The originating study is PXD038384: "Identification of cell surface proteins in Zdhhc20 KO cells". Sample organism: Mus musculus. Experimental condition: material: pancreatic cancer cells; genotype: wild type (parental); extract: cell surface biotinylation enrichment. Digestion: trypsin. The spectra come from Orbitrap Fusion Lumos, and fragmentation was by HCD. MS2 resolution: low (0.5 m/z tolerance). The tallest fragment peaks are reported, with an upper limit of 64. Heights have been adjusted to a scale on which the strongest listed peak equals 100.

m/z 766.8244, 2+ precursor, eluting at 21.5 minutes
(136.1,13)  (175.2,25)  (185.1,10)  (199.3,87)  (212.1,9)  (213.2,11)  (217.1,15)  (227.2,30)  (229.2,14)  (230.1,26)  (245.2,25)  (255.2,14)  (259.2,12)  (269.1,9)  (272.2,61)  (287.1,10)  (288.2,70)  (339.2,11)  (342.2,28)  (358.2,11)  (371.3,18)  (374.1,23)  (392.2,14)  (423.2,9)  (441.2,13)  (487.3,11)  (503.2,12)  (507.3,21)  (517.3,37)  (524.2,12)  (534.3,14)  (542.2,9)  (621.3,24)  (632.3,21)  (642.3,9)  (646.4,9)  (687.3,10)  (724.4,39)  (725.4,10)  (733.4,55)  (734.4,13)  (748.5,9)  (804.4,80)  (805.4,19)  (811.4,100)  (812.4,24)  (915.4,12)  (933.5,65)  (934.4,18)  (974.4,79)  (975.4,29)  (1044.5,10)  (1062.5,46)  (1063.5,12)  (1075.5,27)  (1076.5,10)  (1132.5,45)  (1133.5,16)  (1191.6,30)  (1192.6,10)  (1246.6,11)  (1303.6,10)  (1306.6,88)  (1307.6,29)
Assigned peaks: 175.2 [y1] | 272.2 [y2] | 371.3 [y3] | 534.3 [y4] | 621.3 [y5] | 724.4 [y6] | 811.4 [y7] | 974.4 [y8] | 1075.5 [y9] | 1132.5 [y10] | 1246.6 [y11] | 1303.6 [y12] | 230.1 [b2] | 287.1 [b3] | 255.2 [y2-17] | 517.3 [y4-17] | 212.1 [b2-18] | 213.2 [b2-17] | 269.1 [b3-18] | 441.2 [b5-17] | 542.2 [b6-17] | 259.2 [a3] | 136.1 [immonium Y] | 725.4 [y6+i] | 812.4 [y7+i] | 975.4 [y8+i] | 1076.5 [y9+i] | 1133.5 [y10+i]
Peptide matches:
  DNGNGTYSCSYVPR - 0.99
Mods: none | Precursor mass error: -1.2 ppm | Explained intensity: 43% | Backbone bonds with an ion: 12 of 13 | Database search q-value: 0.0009 | Neutral mass: 1531.634 Da